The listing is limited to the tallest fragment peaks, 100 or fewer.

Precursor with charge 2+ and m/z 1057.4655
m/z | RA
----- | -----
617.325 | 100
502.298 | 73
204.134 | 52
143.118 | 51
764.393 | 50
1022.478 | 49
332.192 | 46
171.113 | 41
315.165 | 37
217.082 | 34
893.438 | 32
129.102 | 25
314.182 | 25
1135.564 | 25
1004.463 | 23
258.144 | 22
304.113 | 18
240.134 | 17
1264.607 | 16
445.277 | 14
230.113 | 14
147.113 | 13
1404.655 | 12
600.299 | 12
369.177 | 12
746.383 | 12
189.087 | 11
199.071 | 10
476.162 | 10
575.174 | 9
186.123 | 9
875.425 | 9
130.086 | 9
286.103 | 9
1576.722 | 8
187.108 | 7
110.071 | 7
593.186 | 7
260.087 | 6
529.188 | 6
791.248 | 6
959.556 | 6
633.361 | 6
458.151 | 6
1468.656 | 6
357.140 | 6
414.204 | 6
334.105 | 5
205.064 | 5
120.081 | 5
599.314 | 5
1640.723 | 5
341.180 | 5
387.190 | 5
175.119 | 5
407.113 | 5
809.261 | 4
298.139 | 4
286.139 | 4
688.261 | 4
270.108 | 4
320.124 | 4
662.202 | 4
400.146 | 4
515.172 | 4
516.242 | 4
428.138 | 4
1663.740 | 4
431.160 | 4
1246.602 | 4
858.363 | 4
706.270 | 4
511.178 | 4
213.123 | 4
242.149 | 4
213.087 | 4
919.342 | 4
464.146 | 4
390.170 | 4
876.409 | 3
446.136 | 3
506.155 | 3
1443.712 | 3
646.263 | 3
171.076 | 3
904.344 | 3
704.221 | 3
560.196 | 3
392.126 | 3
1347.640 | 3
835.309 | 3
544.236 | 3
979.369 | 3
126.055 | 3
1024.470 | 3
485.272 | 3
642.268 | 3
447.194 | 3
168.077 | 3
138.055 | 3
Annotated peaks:
Imm-F 120.081
y1-H2O 129.102
y1-NH3 130.086
a2 143.118
y1 147.113
b2 171.113
y2-H2O 186.123
y2-NH3 187.108
internal SE-CO 189.087
internal SE-H2O 199.071
y2 204.134
internal GM(ox) 205.064
internal SE 217.082
b3-H2O 240.134
internal IQ 242.149
b3 258.144
internal SGD 260.087
internal SES-H2O 286.103
internal N(deam)GI 286.139
internal SES 304.113
y3-H2O 314.182
y3-NH3 315.165
internal FN(deam)G 320.124
y3 332.192
internal GM(ox)E 334.105
b4-H2O 369.177
b4 387.190
internal M(ox)EI 390.170
internal N(deam)GIQ 414.204
y4 445.277
internal GM(ox)EI 447.194
y5-NH3 485.272
y5 502.298
y6-NH3 600.299
y6 617.325
b7 646.263
y7 764.393
y8-H2O 875.425
y8-NH3 876.409
y8 893.438
b10 979.369
y9-H2O 1004.463
y9 1022.478
y10 1135.564
y11-H2O 1246.602
y11 1264.607
y12-CH4SO 1347.640
y13-CH4SO 1404.655
y13 1468.656
y15-CH4SO 1576.722
y15 1640.723
y16-CH4SO 1663.740
Hits:
1) AVSESGDGM(ox)EIEEFN(deam)GIQGK: 99%
Modifications: oxidation on M9 and deamidation on N15
Chemical formula: C87H136N22O37S
Monoisotopic mass: 2112.9157 Da
Intensity explained: 81%

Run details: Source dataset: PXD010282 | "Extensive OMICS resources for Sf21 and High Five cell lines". The study covers Spodoptera frugiperda and Trichoplusia ni. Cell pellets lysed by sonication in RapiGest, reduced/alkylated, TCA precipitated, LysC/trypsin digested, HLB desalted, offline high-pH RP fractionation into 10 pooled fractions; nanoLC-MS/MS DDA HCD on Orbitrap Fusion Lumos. The digest was prepared with trypsin. Peaks come from MaxQuant's processed lists, in which most multiply charged fragments are given as 1+.